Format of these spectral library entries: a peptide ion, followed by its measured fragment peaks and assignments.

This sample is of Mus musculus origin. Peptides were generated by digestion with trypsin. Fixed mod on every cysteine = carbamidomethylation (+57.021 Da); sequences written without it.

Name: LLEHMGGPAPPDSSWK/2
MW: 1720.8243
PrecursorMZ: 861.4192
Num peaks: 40
110.0714 36 immonium H
129.1021 14 y(1)-H2O
130.0855 10 y(1)-NH3
147.1125 20 y(1)
159.0914 19 immonium W
199.1792 11 a(2)
249.0971 8 internal-EH-H2O
267.1077 17 internal-EH
269.1060 12 internal-HM
310.1380 7 internal-PPD
333.1925 17 y(2)
398.1461 7 internal-EHM
408.1876 7
420.2235 7 y(3)
465.2806 18 a(4)
493.2778 25 b(4)
507.2574 26 y(4)
548.3185 17
551.2387 7
596.3255 6 a(5)
624.3203 19 b(5)
681.3381 8 b(6)
683.8127 27 y(13)^2+
719.3310 15 y(6)
738.3595 18 b(7)
739.3308 7 y(14)-H2O^2+
748.3319 9 y(14)^2+
762.3134 15
798.3732 11 y(7)-H2O
816.3877 100 y(7)
817.3807 7
852.4078 6 prec-H2O^2+
878.4472 10
906.4482 43 b(9)
984.4783 18 y(9)
1041.5009 16 y(10)
1098.5212 61 y(11)
1215.5713 7 b(12)
1229.5610 34 y(12)
1371.6208 8
How sure: 99%

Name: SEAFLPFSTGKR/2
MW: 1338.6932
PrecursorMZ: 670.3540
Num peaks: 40
101.0713 4
102.0554 4 immonium E
110.0716 10
112.0762 4
120.0808 21 immonium F
127.0867 4
129.1023 16
136.0756 22
138.0550 4
147.1127 6
159.0917 4
173.1284 16
175.1188 19 y(1)
189.0869 8 a(2)
197.1285 4
201.1230 10
202.0826 4
217.0815 22 b(2)
219.1131 8 internal-AF
244.0939 4
288.1184 36 b(3)
396.7224 9 y(7)^2+
407.1916 11 a(4)
435.1866 9 b(4)
448.2173 4
548.3169 4 y(5)
561.2977 5
562.3082 4
656.3441 4
660.3660 5
735.3928 4
775.4139 4 y(7)-NH3
791.4105 4
792.4342 100 y(7)
905.5193 19 y(8)
920.4598 5
921.4527 8
1052.5908 9 y(9)
1123.6283 6 y(10)
1139.5027 5
How sure: 99%

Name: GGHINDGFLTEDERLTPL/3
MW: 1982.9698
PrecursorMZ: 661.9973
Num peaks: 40
110.0714 14 immonium H
120.0809 17 immonium F
224.1140 3 a(3)
229.1545 100 y(2)
234.0986 6 b(3)-H2O
251.1503 3 internal-HI
252.1086 37 b(3)
330.2032 3 y(3)
337.1975 7 a(4)
365.1931 12 b(4)
385.6846 3
479.2359 5 b(5)
500.2841 4 internal-ERLT
594.2626 7 b(6)
651.2837 10 b(7)
728.4320 8 y(6)
744.3559 3
770.3571 6 a(8)
771.3565 8 b(14)^2+
780.3488 3 b(8)-H2O
781.3259 4 b(8)-NH3
798.3522 20 b(8)
801.3907 3 y(14)-H2O^2+
813.8998 3
827.3983 3
828.3958 5
843.4542 10 y(7)
845.3948 5
856.9064 5
864.4207 3
869.4179 3 b(16)-H2O^2+
869.9136 6 b(16)-H2O^2+ isotope
878.4156 6 b(16)^2+
911.4389 6 b(9)
972.5002 10 y(8)
1073.5448 15 y(9)
1347.6202 4
1363.6573 3
1374.6479 3
1391.6522 3
How sure: 99%

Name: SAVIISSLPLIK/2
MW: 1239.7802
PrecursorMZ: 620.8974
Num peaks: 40
104.0533 12
110.0717 16
120.0810 81
129.1022 41 y(1)-H2O
136.0756 34
147.1129 19 y(1)
157.1331 15
159.0760 21 b(2)
169.1335 12
175.1190 100
185.1277 20
185.1645 13
186.1235 16
199.1803 15
201.1231 16
213.1234 11
217.1368 22
256.1647 12
258.1443 59 b(3)
260.0873 13
273.1193 21
283.1408 12
290.1442 17
365.2180 13
371.2295 17 b(4)
403.2302 44
470.3338 42 y(4)
534.2705 80
549.2998 13
577.3000 20
647.3542 44
725.3648 22
757.4796 39 y(7)
761.4340 15
763.4338 17
870.5670 36 y(8)
983.6454 13 y(9)
1081.4691 12
1097.4897 13
1098.4967 35
How sure: 99%

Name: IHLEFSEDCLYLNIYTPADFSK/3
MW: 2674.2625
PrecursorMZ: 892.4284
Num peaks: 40
110.0715 11 immonium H
120.0809 16 immonium F
129.1019 7 y(1)-H2O
133.0429 11 immonium C(cam)
136.0757 97 immonium Y
200.1395 14 internal-LN-CO
228.1344 24 internal-LN
234.1440 9 y(2)
249.1599 13 internal-LY-CO
251.1502 23 b(2)
277.1535 10 internal-LY
284.1237 17 internal-PAD
364.2351 14 b(3)
381.2134 18 y(3)
391.1980 10 internal-YLN
403.1969 7
431.1905 9 internal-PADF
493.2759 12 b(4)
496.2436 13 y(4)
520.7390 8
566.2428 10 b(9)^2+
577.2755 7
622.7796 8 b(10)^2+
640.3479 11 b(5)
646.3160 8 y(6)-H2O
664.3291 100 y(6)
765.3776 45 y(7)
856.4176 9 b(7)
910.4309 10 y(15)^2+
928.4390 67 y(8)
971.4436 17 b(8)
1040.4634 20
1041.5120 27
1131.4764 40 b(9)
1138.5339 8 y(10)-NH3
1153.5464 10
1155.5648 30 y(10)
1244.5608 38 b(10)
1268.6431 12 y(11)
1407.6243 23 b(11)
How sure: 99%